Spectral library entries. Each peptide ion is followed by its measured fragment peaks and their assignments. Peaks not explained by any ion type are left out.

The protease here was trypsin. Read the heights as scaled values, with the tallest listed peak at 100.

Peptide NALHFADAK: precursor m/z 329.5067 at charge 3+
(110.071 93) = immonium H
(120.081 100) = immonium F
(130.087 44) = y1-NH3
(147.115 70) = y1
(158.092 24) = a2
(218.150 91) = y2
(333.174 25) = y3
(471.198 32) = int(HFAD)
(551.284 45) = y5
(688.342 36) = y6
Reliability: 0.99

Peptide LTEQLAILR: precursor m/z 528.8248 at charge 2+
(197.129 25) = b2-H2O
(215.137 72) = b2
(472.319 47) = y4
(585.401 51) = y5
(713.468 55) = y6
(842.511 100) = y7
(943.558 46) = y8
Reliability: 0.99